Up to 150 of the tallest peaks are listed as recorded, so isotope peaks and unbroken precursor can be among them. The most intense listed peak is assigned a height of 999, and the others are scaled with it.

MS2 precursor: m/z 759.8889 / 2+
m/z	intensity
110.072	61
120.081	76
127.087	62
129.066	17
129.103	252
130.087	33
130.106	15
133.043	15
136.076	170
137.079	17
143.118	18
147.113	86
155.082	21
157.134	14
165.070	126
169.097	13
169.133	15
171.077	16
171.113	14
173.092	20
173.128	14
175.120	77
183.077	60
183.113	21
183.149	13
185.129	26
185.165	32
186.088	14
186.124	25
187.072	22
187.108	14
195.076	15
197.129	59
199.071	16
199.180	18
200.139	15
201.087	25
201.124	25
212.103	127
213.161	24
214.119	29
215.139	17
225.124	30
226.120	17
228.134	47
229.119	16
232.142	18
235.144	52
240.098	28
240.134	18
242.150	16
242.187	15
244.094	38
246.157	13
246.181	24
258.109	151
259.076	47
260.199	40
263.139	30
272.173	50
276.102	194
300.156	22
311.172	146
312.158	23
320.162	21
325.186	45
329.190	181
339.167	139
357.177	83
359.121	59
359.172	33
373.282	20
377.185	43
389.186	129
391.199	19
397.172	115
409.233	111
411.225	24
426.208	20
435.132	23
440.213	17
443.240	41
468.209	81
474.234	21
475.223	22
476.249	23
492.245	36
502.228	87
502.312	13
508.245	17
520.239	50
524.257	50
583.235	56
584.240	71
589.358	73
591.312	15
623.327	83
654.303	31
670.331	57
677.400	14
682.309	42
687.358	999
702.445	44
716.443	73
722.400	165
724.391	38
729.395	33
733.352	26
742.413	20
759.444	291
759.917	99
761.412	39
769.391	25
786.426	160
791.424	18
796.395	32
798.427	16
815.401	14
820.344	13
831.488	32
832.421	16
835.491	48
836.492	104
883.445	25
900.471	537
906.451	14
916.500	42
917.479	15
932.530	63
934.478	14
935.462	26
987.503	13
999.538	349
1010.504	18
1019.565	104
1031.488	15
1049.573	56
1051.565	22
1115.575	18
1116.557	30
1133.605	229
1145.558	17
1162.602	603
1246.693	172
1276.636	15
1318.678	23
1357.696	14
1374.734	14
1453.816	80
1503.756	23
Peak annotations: 175.120 is y1+ +R, 232.142 is y2+ +G, 329.190 is y3+ +P, 443.240 is y4+ +N, 687.358 is y6+ +PF, 786.426 is y7+ +V, 900.471 is y8+ +N, 999.538 is y9+ +V, 1162.602 is y10+ +Y, 201.087 is b2+ +EA, 258.109 is b3+ +G, 357.177 is b4+ +V, 520.239 is b5+ +Y, 733.352 is b7+ +VN, 832.421 is b8+ +V, 426.208 is y4-NH3+, 670.331 is y6-NH3+, 883.445 is y8-NH3+, 183.077 is b2-H2O+, 240.098 is b3-H2O+, 339.167 is b4-H2O+, 502.228 is b5-H2O+, 815.401 is b8-NH3+, 173.092 is a2+, 492.245 is a5+, 127.087 is int. PG-CO, 129.066 is int. AG, 155.082 is int. PG, 169.133 is int. VP-CO, 186.124 is int. VN-CO, 197.129 is int. VP, 212.103 is int. NP, 214.119 is int. VN, 228.134 is int. AGV, 235.144 is int. VY-CO, 263.139 is int. VY, 311.172 is int. NVP, 320.162 is int. GVY, 359.172 is int. PFN, 377.185 is int. YVN, 391.199 is int. AGVY, 476.249 is int. VYVN, 120.081 is imm(F), 136.076 is imm(Y), 137.079 is imm(Y) isotope
Match: EAGVYVNVPFNPGR - 99%
Elemental formula: C69H103N19O20; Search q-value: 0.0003; Source protein: Catalase-peroxidase (katG, A0A7H8UBD6); Position in protein: 543-556

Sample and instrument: The material is from Enterobacter cloacae. The study tests whether the membrane-permeabilizing enhancer NV716 lets oxadiazolone (OX) and cyclipostin/cyclophostin (CyC) inhibitors act on Enterobacter cloacae. It identifies their protein targets by click-chemistry activity-based protein profiling. Cultures were treated with alkyne probes iBPyneOX or CyC32yne plus NV716, or DMSO plus NV716 as the control. Biotin-clicked proteins were enriched on streptavidin and compared by label-free quantification. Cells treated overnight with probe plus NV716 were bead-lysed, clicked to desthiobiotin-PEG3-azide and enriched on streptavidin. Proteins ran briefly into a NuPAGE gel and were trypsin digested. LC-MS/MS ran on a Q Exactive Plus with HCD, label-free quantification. Recorded for this sample: strain: ATCC 23355; material: cell lysate; extract: streptavidin enrichment of click-labelled proteins. The proteins were cleaved with trypsin. MS/MS acquired on Q Exactive Plus. Fragment peaks have been charge-reduced to 1+ wherever their charge could be determined.